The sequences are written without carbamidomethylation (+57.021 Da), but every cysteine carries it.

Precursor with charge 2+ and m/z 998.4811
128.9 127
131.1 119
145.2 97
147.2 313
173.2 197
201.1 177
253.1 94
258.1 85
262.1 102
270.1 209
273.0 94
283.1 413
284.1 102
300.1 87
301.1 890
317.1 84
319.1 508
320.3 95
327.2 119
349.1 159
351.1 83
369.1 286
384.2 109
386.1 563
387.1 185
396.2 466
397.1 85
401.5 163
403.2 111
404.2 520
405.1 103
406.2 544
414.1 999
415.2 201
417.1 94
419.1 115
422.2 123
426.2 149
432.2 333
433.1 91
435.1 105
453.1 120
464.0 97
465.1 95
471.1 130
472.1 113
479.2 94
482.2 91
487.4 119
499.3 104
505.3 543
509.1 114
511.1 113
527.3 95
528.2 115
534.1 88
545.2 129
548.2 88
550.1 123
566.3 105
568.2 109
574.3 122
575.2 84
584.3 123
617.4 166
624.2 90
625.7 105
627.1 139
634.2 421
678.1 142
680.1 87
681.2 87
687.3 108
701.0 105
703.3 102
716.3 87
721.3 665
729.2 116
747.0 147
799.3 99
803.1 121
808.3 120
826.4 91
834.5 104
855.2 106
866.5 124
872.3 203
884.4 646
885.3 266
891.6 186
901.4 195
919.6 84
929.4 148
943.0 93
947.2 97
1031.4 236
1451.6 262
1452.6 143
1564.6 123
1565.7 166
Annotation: 147.2 y1, 262.1 y2, 349.1 y3, 406.2 y4, 505.3 y5, 634.2 y6, 721.3 y7, 884.4 y8, 1031.4 y9, 1451.6 y13, 1564.6 y14, 145.2 b2, 319.1 b4, 432.2 b5, 545.2 b6, 703.3 y7-H2O, 301.1 b4-H2O, 414.1 b5-H2O, 527.3 b6-H2O, 584.3 b7-H2O, 404.2 a5, 574.3 a7, 415.2 b5-H2O isotope, 433.1 b5 isotope, 885.3 y8 isotope, 1452.6 y13 isotope
Best candidate: SGSSIIGYTVFYSEVGSDK (confident, 99%)
Modified residues: none
Cleavages seen: 13 of 18
Source protein: Pikachurin (Egflam, Q4VBE4)
Location: 61-79
Organism: Mus musculus
Observed mass: 1994.948 Da
Residues the ladder does not order: S1-G2, G7-V10

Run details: Organism: Mus musculus. Experimental condition: material: foetal testis; time: embryonic day 16.5; genotype: wild type; treatment: benzonase; extract: anti-HA immunoprecipitation. Digestion protease: trypsin. Tandem mass spectra were obtained on Orbitrap Fusion Lumos by means of HCD fragmentation. MS2 resolution: low (0.5 m/z tolerance).